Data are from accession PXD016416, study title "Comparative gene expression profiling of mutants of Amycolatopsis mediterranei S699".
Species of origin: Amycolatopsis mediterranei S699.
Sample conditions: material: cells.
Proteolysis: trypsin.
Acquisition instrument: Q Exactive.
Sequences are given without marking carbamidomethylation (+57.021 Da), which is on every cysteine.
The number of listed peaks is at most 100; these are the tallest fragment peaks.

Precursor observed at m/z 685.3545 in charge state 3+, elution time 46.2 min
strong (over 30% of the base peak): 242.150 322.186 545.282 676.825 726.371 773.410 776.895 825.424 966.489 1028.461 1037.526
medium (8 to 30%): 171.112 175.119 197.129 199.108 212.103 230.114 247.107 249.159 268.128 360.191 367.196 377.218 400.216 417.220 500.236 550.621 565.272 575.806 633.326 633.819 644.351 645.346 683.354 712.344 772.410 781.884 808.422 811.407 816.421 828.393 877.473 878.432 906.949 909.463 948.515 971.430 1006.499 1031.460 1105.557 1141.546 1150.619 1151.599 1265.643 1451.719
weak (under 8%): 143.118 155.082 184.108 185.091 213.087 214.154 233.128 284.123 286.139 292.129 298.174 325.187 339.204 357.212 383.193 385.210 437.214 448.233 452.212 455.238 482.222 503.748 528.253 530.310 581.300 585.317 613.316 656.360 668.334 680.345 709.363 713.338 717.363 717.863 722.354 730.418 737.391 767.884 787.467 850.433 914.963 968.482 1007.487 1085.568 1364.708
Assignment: AGLYPTSVDLAGHQVPSWR [confident]
PTMs: none
Precursor mass error: +1.7 ppm
Backbone bonds with an ion: 15 of 18
Order not fixed by the main ion series: A1-L3, S17-W18
Assignments:
| m/z | ion |
|---|---|
| 143.118 | int(GL-CO) |
| 171.112 | int(GL) |
| 175.119 | y1+ |
| 185.091 | int(PS) |
| 197.129 | int(VP) |
| 199.108 | int(PT) |
| 214.154 | a3+ |
| 242.150 | b3+ |
| 268.128 | int(PTS-H2O) |
| 286.139 | int(PTS) |
| 325.187 | int(QVP) |
| 385.210 | int(PTSV) |
| 448.233 | y3+ |
| 455.238 | y7++ |
| 500.236 | int(PTSVD) |
| 528.253 | y4-NH3+ |
| 545.282 | y4+ |
| 575.806 | y10++ |
| 613.316 | int(PTSVDL) |
| 633.326 | y11++ |
| 644.351 | y5+ |
| 717.363 | y13-H2O++ |
| 717.863 | y13-NH3++ |
| 726.371 | y13++ |
| 767.884 | y14-H2O++ |
| 772.410 | y6+ |
| 776.895 | y14++ |
| 816.421 | y15-H2O++ |
| 825.424 | y15++ |
| 906.949 | y16++ |
| 909.463 | y7+ |
| 966.489 | y8+ |
| 1037.526 | y9+ |
| 1150.619 | y10+ |
| 1265.643 | y11+ |
| 1364.708 | y12+ |